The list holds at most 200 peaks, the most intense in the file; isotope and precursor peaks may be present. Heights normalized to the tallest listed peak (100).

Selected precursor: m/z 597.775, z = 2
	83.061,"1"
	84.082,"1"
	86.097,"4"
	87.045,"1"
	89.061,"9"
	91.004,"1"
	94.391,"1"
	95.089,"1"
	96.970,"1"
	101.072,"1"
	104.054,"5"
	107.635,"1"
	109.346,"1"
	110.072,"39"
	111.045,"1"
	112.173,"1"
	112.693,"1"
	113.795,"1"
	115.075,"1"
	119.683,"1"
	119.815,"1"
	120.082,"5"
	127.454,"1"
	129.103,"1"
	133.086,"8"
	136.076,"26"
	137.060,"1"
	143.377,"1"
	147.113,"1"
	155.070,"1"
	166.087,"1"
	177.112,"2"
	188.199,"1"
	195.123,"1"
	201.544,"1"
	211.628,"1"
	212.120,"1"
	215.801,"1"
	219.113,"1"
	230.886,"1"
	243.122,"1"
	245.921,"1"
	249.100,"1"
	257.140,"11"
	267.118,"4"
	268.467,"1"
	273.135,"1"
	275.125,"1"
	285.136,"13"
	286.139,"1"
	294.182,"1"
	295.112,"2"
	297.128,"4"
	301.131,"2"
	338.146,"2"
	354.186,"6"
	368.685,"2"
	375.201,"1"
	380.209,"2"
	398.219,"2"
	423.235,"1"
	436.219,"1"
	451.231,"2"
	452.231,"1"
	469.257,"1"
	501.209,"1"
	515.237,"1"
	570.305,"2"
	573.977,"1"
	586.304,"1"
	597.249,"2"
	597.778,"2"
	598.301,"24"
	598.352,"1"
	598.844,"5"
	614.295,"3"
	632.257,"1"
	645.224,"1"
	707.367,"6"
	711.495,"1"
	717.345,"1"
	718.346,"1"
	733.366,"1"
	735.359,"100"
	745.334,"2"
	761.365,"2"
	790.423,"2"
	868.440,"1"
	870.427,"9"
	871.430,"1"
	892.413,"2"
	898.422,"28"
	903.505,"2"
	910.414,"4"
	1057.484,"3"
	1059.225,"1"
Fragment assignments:
ion	m/z
y(1)	166.087
y(2)	297.128
y(7)	910.414
y(8)	1057.484
b(2)	285.136
b(3)	398.219
b(4)	469.257
b(6)	735.359
b(7)	898.422
b(8) 2+	515.237
b(3)-H2O	380.209
b(6)-H2O	717.345
a(2)	257.140
a(6)	707.367
a(7)	870.427
precursor 2+	597.778
internal-YM-CO	267.118
internal-HY-CO	273.135
internal-YM	295.112
internal-HY	301.131
internal-AEH	338.146
internal-IAEH	451.231
internal-AEHY	501.209
L/I immonium	86.097
M immonium	104.054
H immonium	110.072
F immonium	120.082
Y immonium	136.076
b(2) 13C	286.139
internal-IAEH 13C	452.231
b(6)-H2O 13C	718.346
a(7) 13C	871.430
Proposed peptides:
1. HFIAEHYMF	99%
Modifications: none
Molecular formula: C58H75N13O13S
Protein: Sphingolipid delta(4)-desaturase DES1 (DEGS1, O15121)
Observed mass: 1193.535 Da
Order not shown by the fragments: E5-H6

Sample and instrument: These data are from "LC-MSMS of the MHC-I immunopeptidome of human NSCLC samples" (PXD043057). Sample: Homo sapiens. Was there a digestion step? No, the peptides were measured without protease treatment. Source instrument: orbitrap.